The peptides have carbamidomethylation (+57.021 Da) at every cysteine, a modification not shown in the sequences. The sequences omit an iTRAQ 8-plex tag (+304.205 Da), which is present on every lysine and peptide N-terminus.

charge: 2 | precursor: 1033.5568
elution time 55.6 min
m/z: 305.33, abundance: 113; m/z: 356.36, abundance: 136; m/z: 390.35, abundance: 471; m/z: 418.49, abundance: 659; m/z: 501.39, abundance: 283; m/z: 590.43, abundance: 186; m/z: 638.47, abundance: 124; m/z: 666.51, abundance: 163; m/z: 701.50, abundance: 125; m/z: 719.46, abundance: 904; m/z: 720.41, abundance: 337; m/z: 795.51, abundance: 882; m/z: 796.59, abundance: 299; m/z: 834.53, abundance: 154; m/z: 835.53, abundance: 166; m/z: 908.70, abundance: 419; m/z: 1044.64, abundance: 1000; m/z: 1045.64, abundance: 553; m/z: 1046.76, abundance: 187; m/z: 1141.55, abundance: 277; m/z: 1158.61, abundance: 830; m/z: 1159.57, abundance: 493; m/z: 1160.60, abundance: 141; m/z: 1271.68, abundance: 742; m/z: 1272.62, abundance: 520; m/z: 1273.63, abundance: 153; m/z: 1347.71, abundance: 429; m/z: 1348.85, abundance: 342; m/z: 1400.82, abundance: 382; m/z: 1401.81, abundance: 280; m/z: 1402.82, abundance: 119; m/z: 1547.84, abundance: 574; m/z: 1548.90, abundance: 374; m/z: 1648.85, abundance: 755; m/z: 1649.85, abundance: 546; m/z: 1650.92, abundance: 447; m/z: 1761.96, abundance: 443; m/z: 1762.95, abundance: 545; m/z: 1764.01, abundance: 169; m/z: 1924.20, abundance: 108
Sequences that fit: {"ITFEINPLDETVSQR": "99%"}
Matched intensity: 82%; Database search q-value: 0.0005
Fragment matches: y5 590.43, y6 719.46, y7 834.53, y9 1044.64, y10 1158.61, y11 1271.68, y12 1400.82, y13 1547.84, y14 1648.85, b1 418.49, b3 666.51, b4 795.51, b5 908.70, b9 1347.71, y10-17 1141.55, b2-18 501.39, a3 638.47, a1 or y3 390.35, y6 isotope 720.41, b4 isotope 796.59, y9 isotope 1045.64, y10 isotope 1159.57, y11 isotope 1272.62, b9 isotope 1348.85, y12 isotope 1401.81, y13 isotope 1548.90, y14 isotope 1649.85

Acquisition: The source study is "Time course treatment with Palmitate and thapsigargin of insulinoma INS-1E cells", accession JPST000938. Sample: Rattus rattus. Experimental condition: material: INS-1E insulinoma cells; strain: INS-1E. The enzyme used for digestion was trypsin. Peptides were fragmented with CID and the spectra were recorded on LTQ Orbitrap Velos. Expect fragment mass errors of up to 0.5 m/z.